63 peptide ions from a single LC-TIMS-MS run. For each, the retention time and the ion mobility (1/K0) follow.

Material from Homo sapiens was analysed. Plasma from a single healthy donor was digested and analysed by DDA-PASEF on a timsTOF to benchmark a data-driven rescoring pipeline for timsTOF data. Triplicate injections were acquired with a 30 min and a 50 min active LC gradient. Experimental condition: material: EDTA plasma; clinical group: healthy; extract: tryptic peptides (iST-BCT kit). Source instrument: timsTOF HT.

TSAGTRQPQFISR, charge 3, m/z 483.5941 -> 1/K0 0.757, RT 14.8 min
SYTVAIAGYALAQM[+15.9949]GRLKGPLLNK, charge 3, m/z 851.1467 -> 1/K0 1.079, RT 28.9 min
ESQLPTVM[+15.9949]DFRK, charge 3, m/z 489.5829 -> 1/K0 0.787, RT 20.6 min
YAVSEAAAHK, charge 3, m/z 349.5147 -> 1/K0 0.685, RT 10.6 min
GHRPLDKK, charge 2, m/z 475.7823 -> 1/K0 0.787, RT 2.9 min
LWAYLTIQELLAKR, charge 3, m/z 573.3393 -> 1/K0 0.835, RT 32.5 min
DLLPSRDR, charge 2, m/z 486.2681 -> 1/K0 0.820, RT 15.3 min
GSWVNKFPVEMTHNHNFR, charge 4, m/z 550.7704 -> 1/K0 0.817, RT 22.5 min
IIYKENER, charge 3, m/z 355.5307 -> 1/K0 0.696, RT 10.1 min
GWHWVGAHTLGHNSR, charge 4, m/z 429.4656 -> 1/K0 0.760, RT 17.4 min
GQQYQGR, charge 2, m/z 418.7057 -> 1/K0 0.729, RT 5.1 min
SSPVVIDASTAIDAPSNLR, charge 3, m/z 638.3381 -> 1/K0 0.903, RT 27.3 min
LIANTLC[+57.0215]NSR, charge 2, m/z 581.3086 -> 1/K0 0.895, RT 17.5 min
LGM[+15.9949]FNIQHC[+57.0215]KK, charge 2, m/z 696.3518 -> 1/K0 0.984, RT 14.1 min
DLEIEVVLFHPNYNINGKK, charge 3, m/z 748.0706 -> 1/K0 0.964, RT 31.3 min
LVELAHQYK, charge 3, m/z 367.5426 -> 1/K0 0.723, RT 15.7 min
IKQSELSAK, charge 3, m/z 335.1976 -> 1/K0 0.702, RT 9.4 min
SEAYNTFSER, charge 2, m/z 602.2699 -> 1/K0 0.899, RT 15.7 min
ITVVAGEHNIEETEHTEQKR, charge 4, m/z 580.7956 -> 1/K0 0.821, RT 15.3 min
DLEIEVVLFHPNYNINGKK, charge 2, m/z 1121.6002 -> 1/K0 1.263, RT 31.3 min
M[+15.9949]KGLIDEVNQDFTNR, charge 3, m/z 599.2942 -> 1/K0 0.842, RT 24.0 min
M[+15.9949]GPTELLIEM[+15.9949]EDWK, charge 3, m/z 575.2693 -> 1/K0 0.824, RT 28.6 min
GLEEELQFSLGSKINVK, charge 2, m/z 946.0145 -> 1/K0 1.201, RT 29.6 min
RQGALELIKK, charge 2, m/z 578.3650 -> 1/K0 0.871, RT 15.3 min
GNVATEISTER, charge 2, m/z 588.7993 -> 1/K0 0.871, RT 16.0 min
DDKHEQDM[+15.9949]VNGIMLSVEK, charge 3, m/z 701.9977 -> 1/K0 0.868, RT 22.9 min
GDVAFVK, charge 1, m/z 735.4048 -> 1/K0 1.106, RT 16.5 min
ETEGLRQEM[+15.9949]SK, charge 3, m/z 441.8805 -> 1/K0 0.756, RT 8.4 min
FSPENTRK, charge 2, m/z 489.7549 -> 1/K0 0.822, RT 8.5 min
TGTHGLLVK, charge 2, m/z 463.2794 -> 1/K0 0.804, RT 13.6 min
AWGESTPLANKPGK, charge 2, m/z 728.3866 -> 1/K0 1.023, RT 17.2 min
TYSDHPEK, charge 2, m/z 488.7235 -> 1/K0 0.809, RT 7.0 min
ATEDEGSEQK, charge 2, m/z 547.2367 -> 1/K0 0.826, RT 2.2 min
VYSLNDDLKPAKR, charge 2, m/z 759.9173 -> 1/K0 1.020, RT 16.7 min
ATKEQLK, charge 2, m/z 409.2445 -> 1/K0 0.754, RT 5.8 min
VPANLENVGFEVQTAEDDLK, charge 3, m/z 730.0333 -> 1/K0 0.987, RT 30.8 min
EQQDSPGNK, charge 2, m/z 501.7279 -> 1/K0 0.802, RT 1.7 min
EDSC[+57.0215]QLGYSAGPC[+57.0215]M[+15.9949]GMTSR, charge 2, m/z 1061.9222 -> 1/K0 1.151, RT 19.0 min
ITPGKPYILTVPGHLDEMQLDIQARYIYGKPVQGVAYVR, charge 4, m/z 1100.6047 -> 1/K0 1.196, RT 30.9 min
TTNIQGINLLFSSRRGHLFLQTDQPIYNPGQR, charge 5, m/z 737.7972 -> 1/K0 0.933, RT 30.3 min
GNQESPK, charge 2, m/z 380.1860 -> 1/K0 0.720, RT 0.5 min
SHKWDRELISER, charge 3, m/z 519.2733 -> 1/K0 0.794, RT 14.8 min
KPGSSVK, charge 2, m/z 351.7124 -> 1/K0 0.685, RT 1.2 min
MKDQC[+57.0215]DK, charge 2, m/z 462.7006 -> 1/K0 0.776, RT 0.7 min
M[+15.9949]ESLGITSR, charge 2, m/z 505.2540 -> 1/K0 0.847, RT 16.3 min
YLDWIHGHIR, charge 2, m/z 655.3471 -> 1/K0 0.972, RT 23.3 min
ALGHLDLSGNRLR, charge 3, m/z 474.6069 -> 1/K0 0.810, RT 19.4 min
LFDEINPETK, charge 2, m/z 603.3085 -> 1/K0 0.893, RT 22.8 min
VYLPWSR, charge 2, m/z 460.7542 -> 1/K0 0.802, RT 26.3 min
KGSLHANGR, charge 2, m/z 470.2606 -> 1/K0 0.787, RT 2.5 min
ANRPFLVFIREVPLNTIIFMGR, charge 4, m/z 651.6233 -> 1/K0 0.897, RT 32.8 min
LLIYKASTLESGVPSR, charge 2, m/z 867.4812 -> 1/K0 1.091, RT 27.4 min
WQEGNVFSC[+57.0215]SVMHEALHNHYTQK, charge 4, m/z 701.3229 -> 1/K0 0.938, RT 24.2 min
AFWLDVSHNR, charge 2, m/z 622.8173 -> 1/K0 0.935, RT 24.7 min
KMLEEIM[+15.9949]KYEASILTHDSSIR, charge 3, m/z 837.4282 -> 1/K0 1.038, RT 28.2 min
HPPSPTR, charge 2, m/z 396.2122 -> 1/K0 0.761, RT 6.8 min
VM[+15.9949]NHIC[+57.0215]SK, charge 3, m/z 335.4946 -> 1/K0 0.688, RT 7.2 min
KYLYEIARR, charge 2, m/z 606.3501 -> 1/K0 0.913, RT 15.9 min
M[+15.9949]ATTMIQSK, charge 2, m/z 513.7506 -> 1/K0 0.822, RT 12.4 min
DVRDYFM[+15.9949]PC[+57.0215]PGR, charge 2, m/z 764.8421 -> 1/K0 0.978, RT 22.1 min
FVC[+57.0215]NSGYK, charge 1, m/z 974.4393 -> 1/K0 1.152, RT 12.2 min
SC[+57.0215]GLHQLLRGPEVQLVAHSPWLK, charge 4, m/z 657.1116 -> 1/K0 0.917, RT 28.6 min
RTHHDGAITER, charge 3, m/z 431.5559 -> 1/K0 0.729, RT 6.3 min